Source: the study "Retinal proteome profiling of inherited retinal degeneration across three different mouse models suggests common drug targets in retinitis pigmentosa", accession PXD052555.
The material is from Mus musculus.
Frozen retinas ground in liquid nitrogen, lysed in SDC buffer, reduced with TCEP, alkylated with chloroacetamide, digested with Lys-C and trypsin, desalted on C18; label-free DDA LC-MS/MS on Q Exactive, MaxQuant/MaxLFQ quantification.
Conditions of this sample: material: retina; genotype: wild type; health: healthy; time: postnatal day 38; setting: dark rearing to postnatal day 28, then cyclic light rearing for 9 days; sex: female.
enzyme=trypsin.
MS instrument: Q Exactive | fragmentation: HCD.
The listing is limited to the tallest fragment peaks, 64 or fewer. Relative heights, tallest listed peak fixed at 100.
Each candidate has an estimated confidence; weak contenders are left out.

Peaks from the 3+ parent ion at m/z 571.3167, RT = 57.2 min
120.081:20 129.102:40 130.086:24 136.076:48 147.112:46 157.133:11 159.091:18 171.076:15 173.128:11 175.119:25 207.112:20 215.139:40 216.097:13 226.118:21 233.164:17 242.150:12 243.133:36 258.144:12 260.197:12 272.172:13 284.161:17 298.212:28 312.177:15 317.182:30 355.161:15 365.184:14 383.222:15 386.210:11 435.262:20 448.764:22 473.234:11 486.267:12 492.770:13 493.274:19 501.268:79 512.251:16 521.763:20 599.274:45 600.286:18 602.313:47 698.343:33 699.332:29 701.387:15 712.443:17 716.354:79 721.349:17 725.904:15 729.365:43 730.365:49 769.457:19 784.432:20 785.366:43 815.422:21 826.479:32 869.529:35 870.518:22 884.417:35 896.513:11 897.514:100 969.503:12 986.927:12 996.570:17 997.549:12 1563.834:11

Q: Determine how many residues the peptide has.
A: Length: 16 residues.

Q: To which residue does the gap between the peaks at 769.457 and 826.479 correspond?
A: The gap equals 57.022 and corresponds to glycine (G), which has a residue mass of 57.021.

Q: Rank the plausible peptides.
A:
* ISRLELGGAVNTPQEK | 99%

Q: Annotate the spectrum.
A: y1-H2O (129.102), y1-NH3 (130.086), y1 (147.112), a2 (173.128), y2-H2O (258.144), int(PQE) (355.161), int(SRLE) (486.267), y4 (501.268), y5 (602.313), y6-H2O (698.343), y6-NH3 (699.332), b6 (712.443), y6 (716.354), b7 (769.457), y7 (815.422), b8 (826.479), b9 (897.514), b10 (996.570)

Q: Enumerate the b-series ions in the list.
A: b6, b7, b8, b9 and b10.

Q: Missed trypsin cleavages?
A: The missed-cleavage count is 1, with no cut after R3.

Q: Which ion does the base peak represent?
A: The peak at m/z 897.514 is b9: the first 9 residues (ISRLELGGA), charge 1+.

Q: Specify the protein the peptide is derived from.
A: BBSome complex member BBS7 (Bbs7, Q8K2G4), residues 66 to 81.